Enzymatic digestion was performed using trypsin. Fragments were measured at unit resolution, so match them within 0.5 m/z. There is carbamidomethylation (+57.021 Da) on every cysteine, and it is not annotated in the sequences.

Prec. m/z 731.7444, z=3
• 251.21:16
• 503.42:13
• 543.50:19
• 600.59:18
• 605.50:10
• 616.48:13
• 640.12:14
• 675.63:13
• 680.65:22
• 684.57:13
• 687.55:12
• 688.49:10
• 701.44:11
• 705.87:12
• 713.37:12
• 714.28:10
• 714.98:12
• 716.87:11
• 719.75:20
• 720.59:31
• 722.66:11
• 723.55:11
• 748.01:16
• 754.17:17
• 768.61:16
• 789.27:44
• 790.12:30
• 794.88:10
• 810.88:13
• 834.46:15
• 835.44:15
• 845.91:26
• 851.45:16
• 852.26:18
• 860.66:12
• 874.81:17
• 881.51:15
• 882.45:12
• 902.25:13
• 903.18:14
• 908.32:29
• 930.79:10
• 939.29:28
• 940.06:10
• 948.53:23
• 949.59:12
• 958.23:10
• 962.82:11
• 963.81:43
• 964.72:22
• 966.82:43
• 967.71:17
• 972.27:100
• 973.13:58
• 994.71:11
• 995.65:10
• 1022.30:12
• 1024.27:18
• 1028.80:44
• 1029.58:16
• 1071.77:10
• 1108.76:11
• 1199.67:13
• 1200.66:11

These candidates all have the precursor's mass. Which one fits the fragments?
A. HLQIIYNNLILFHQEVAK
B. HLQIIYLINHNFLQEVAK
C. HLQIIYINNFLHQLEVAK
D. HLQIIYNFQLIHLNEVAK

Selected: B, HLQIIYLINHNFLQEVAK.

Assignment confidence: near certain, 99%
Marked peaks: {"y6": 687.55, "y7 +F": 834.46, "y8 +N": 948.53, "y9 2+ +H": 543.50, "y10 +N": 1199.67, "y10 2+": 600.59, "y12 2+ +LI": 713.37, "y13 2+ +Y": 794.88, "y14 2+ +I": 851.45, "y15 2+ +I": 908.32, "y16 2+ +Q": 972.27, "y17 2+ +L": 1028.80, "b2 +HL": 251.21, "b5 +QII": 605.50, "b6 +Y": 768.61, "b7 +L": 881.51, "b8 +I": 994.71, "b9 +N": 1108.76, "b11 2+ +HN": 680.65, "b12 2+ +F": 754.17, "b14 2+ +LQ": 874.81, "b15 2+ +E": 939.29, "b17 2+ +VA": 1024.27, "y8 M+1": 949.59, "y10 M+1": 1200.66}